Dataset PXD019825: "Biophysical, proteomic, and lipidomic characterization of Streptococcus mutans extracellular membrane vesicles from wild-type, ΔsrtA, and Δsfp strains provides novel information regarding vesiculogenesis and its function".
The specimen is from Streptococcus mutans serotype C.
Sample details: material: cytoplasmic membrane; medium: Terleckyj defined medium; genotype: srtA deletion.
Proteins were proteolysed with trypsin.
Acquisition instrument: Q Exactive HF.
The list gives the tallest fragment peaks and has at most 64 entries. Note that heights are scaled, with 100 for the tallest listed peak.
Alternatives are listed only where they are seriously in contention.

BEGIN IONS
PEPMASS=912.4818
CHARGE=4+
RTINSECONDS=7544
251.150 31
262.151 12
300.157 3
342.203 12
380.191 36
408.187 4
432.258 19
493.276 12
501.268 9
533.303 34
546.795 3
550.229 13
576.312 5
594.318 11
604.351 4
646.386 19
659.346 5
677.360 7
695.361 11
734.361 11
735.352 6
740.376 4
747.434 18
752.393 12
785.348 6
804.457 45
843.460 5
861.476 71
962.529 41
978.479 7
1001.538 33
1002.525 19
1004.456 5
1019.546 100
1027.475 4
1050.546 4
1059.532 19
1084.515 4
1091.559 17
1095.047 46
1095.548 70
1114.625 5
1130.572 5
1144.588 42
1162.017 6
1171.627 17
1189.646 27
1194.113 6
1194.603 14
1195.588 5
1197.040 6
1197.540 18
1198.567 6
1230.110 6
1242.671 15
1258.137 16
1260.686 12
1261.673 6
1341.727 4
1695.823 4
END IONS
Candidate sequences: {"IHELTTGPEILEAFGSHGLDAVVAGIGTGGTITGISR": 0.99}
PTMs: none; Formula: C160H260N44O53; Calculated monoisotopic mass: 3645.9002 Da; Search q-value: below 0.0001; From protein: Cysteine synthase (cysK, A0AAX1JZP6); Residues: 153-189; Taxon: Streptococcus mutans; Order not shown by the fragments: I1-H2, T6-G7, P8-E9, L11-D20, G34-I35, S36-R37
Fragment matches: 251.150 -> b2 | 262.151 -> y2 | 300.157 -> int(LDA) | 380.191 -> b3 | 432.258 -> y4 | 493.276 -> b4 | 501.268 -> y11-H2O^2 | 533.303 -> y5 | 576.312 -> b5-H2O | 594.318 -> b5 | 646.386 -> y6 | 677.360 -> b6-H2O | 747.434 -> y7 | 752.393 -> b7 | 804.457 -> y8 | 843.460 -> y9-H2O | 861.476 -> y9 | 962.529 -> y10 | 978.479 -> b9 | 1001.538 -> y11-H2O | 1002.525 -> y11-NH3 | 1019.546 -> y11 | 1059.532 -> b20^2 | 1091.559 -> b10 | 1095.047 -> b21^2 | 1095.548 -> b21^2 13C | 1114.625 -> y12-H2O | 1144.588 -> b22^2 | 1171.627 -> y13-H2O | 1189.646 -> y13 | 1194.113 -> b23^2 | 1242.671 -> y14-H2O | 1258.137 -> b25^2 | 1260.686 -> y14